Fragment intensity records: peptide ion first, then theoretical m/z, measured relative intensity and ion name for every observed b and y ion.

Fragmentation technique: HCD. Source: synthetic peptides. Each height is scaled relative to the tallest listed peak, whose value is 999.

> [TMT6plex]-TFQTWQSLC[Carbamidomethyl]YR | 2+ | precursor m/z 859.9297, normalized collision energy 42
175.119 799 y1
331.218 999 b1
338.182 330 y2
478.286 500 b2
498.213 170 y3
606.345 779 b3
611.297 190 y4
698.329 200 y5
707.393 689 b4
826.388 130 y6
893.472 190 b5
1012.467 140 y7
1021.530 110 b6
1108.562 60 b7
1113.515 110 y8
1388.642 50 y10

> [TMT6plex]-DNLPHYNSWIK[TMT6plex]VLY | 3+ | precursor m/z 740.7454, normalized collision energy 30
182.081 53 y1
345.197 92 b1
403.722 999 b5^2+
459.240 118 b2
485.253 316 b6^2+
542.275 539 b7^2+
572.324 513 b3
585.791 408 b8^2+
669.377 92 b4
678.830 118 b9^2+
751.492 381 y4
806.436 210 b5
864.576 329 y5
1050.655 131 y6
1137.687 184 y7
1251.730 158 y8
1414.793 118 y9

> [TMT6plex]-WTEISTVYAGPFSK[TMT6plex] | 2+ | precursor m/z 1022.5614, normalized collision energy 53
376.276 220 y1
416.250 809 b1
463.308 230 y2
517.297 519 b2
610.376 40 y3
646.340 999 b3
707.429 50 y4
759.424 200 b4
764.450 40 y5
846.456 170 b5
947.504 50 b6

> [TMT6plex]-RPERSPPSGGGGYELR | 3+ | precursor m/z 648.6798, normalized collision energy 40
175.119 999 y1
288.203 839 y2
384.738 160 b4^2+
386.271 210 b1
545.270 100 y11^2+
612.367 110 b3
637.330 90 y5
666.836 150 y13^2+
682.865 190 b12^2+
779.884 300 y15^2+
808.395 190 y8
828.918 380 b14^2+
885.460 130 b15^2+
895.427 310 y9
992.480 300 y10
1089.532 390 y11
1176.564 110 y12

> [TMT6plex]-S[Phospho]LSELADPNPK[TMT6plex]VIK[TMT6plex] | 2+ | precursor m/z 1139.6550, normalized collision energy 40
376.276 889 y1
397.169 280 b1
489.360 519 y2
588.428 290 y3
627.421 789 y7^2+
726.327 110 b4
839.411 50 b5
910.448 80 b6
945.686 50 y4
1025.475 130 b7
1042.739 879 y5
1156.782 70 y6
1253.835 999 y7
1368.861 60 y8
1439.899 60 y9

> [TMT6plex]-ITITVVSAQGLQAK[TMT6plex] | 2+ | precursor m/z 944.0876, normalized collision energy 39
343.254 949 b1
376.276 689 y1
444.302 999 b2
447.313 629 y2
557.386 579 b3
575.371 450 y3
658.434 889 b4
688.456 150 y4
745.477 440 y5
757.502 589 b5
856.570 470 b6
873.536 200 y6
943.603 240 b7
944.573 809 y7
1014.640 90 b8
1031.605 420 y8
1130.673 280 y9
1142.698 90 b9
1199.720 80 b10
1229.741 130 y10
1312.804 60 b11
1330.789 200 y11
1440.862 30 b12
1443.873 50 y12
1511.899 20 b13
1544.921 110 y13

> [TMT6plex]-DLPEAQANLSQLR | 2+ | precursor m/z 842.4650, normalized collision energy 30
175.119 250 y1
288.203 30 y2
345.197 999 b1
416.262 20 y3
458.281 579 b2
503.294 40 y4
555.334 30 b3
613.828 30 y11^2+
616.378 30 y5
684.377 150 b4
730.421 40 y6
755.414 90 b5
801.458 60 y7
883.472 70 b6
929.516 50 y8
954.509 40 b7
1000.553 100 y9
1068.552 40 b8
1129.596 20 y10
1181.636 30 b9
1226.649 300 y11
1339.733 120 y12
1396.727 10 b11
1509.811 20 b12

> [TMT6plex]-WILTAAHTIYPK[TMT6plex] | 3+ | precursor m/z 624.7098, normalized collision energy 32
237.168 20 y2^2+
318.700 20 y3^2+
376.276 260 y1
416.250 20 b1
473.328 999 y2
494.295 60 y6^2+
511.803 300 b7^2+
562.327 629 b8^2+
618.869 120 b9^2+
636.392 559 y3
642.418 40 b3
700.400 150 b10^2+
743.465 60 b4
749.476 260 y4
814.502 180 b5
850.524 290 y5
885.540 480 b6

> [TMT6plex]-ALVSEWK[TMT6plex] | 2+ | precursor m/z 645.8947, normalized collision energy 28
301.207 899 b1
376.276 519 y1
414.291 969 b2
513.360 999 b3
562.355 779 y2
600.392 230 b4
691.398 240 y3
729.434 649 b5
778.430 919 y4
877.498 460 y5
915.514 140 b6
990.582 350 y6

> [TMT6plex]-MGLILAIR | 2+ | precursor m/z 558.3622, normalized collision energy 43
175.119 859 y1
288.203 70 y2
359.240 90 y3
361.211 140 b1
418.232 250 b2
472.324 110 y4
531.316 849 b3
585.408 60 y5
644.400 999 b4
698.492 50 y6
755.514 220 y7
757.484 509 b5
828.521 300 b6

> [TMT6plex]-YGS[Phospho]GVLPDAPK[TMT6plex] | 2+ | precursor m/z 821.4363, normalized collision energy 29
376.276 230 y1
393.234 140 b1
450.255 100 b2
473.328 519 y2
544.366 999 y3
617.253 20 b3
659.393 50 y4
756.445 689 y5
869.529 200 y6
886.427 230 b6
968.598 20 y7
1025.619 150 y8
1098.507 150 b8
1169.544 30 b9

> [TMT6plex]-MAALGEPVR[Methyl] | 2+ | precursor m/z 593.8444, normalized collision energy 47
189.135 999 y1
288.203 20 y2
361.211 410 b1
385.256 430 y3
432.248 500 b2
503.285 729 b3
514.298 20 y4
571.320 60 y5
616.369 290 b4
673.390 460 b5
684.404 40 y6
755.441 50 y7
802.433 250 b6
826.478 70 y8
899.486 10 b7

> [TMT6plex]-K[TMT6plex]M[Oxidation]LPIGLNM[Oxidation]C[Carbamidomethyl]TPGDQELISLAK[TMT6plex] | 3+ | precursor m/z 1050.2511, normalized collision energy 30
367.735 20 b2^2+
376.276 330 y1
424.277 110 b3^2+
447.313 440 y2
472.804 20 b4^2+
529.346 140 b5^2+
557.857 90 b6^2+
560.397 240 y3
587.428 70 b1
614.399 140 b7^2+
647.429 999 y4
671.420 250 b8^2+
700.403 619 y11^2+
734.464 50 b2
744.938 180 b9^2+
750.927 110 y12^2+
760.513 490 y5
824.953 250 b10^2+
847.548 190 b3
873.597 310 y6
875.477 589 b11^2+
904.460 20 y14^2+
952.514 40 b13^2+
961.482 30 y15^2+
1002.640 220 y7
1010.028 220 b14^2+
1046.534 10 y17^2+
1057.684 180 b5
1074.057 70 b15^2+
1114.706 90 b6
1130.698 270 y8
1138.578 140 b16^2+
1151.603 40 y19^2+
1195.120 130 b17^2+
1227.790 140 b7
1245.725 90 y9
1251.662 90 b18^2+
1295.178 20 b19^2+
1302.747 120 y10
1341.833 90 b8
1387.239 10 b21^2+
1399.799 959 y11
1488.868 30 b9
1500.847 100 y12
1648.899 20 b10
1660.878 50 y13
1749.947 70 b11

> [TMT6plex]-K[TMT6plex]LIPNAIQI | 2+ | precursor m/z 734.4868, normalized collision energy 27
260.160 220 y2
373.245 40 y3
512.850 80 b5^2+
548.368 450 b6^2+
587.428 30 b1
604.910 839 b7^2+
655.377 150 y6
668.939 999 b8^2+
700.512 50 b2
813.596 250 b3
1024.692 20 b5
1095.729 50 b6
1208.813 140 b7